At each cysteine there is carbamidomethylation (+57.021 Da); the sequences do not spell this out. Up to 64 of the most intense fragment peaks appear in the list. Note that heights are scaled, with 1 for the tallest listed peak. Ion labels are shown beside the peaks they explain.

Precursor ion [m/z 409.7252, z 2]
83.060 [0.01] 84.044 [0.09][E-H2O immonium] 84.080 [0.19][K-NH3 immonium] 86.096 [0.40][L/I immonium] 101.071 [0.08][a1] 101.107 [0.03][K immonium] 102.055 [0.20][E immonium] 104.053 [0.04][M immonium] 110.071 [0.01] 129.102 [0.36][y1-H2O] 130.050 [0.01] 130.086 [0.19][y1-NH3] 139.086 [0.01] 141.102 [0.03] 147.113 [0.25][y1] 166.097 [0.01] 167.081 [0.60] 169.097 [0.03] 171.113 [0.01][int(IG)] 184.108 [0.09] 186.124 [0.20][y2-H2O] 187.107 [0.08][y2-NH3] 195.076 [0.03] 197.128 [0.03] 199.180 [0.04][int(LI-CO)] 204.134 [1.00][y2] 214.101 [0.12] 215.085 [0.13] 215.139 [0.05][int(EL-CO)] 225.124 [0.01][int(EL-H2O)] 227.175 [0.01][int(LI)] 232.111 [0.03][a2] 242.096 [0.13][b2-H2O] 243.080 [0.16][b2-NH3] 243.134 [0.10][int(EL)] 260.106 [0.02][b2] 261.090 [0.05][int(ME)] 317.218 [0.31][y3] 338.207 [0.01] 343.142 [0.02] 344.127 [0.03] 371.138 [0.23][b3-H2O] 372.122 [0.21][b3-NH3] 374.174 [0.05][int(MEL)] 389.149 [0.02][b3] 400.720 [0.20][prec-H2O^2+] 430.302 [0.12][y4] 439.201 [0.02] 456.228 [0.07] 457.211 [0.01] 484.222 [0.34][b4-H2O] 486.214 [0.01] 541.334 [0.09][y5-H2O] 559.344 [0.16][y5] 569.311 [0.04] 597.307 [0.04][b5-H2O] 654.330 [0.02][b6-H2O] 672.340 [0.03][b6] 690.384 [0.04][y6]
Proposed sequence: QMELIGK (confidence 99%)
PTMs: none; Chemical formula: C35H63N9O11S; Calculated monoisotopic mass: 817.4368 Da; Share of listed intensity explained: 81%; Backbone bonds with an ion: 6 of 6; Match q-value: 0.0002; From protein: ATP synthase subunit b (atpF, A0A2M8MAV3); Taxon: Prevotella intermedia; Neutral mass: 817.436 Da; Order not shown by the fragments: none

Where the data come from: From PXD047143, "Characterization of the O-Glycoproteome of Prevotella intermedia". Sampled organism(s): Prevotella intermedia ATCC 25611 = DSM 20706. Recorded for this sample: strain: ATCC 25611. Digest: trypsin. Recorded on Orbitrap Fusion Lumos.